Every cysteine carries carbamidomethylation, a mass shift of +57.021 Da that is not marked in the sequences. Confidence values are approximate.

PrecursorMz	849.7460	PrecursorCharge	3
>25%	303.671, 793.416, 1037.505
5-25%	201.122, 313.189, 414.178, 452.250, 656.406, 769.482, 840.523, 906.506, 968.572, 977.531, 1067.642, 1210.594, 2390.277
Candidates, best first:
1. EHFPEVQAVEM[Oxidation]EGAAIAQAAYAAK, probability 90%
Formula: C112H171N29O37S
Share of listed intensity explained: 40%
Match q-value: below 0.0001
Species: Streptococcus mutans
Measured neutral mass: 2546.216 Da
Stretches of unproven order: E1-F3, P4-V9, E10-A14, A17-A20, Y21-K24
Assigned peaks: 452.250 = y4, 793.416 = y8, 906.506 = y9, 977.531 = y10, 414.178 = b3, 1037.505 = b9, 201.122 = y2-NH3, 313.189 = int IAQ

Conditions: Organism: Streptococcus mutans serotype C. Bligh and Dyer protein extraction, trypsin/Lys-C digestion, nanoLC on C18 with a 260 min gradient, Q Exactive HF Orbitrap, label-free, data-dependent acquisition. Sample details: material: cytoplasmic membrane; medium: Terleckyj defined medium; genotype: wild type. Protease used: trypsin. The mass spectrometer was Q Exactive HF.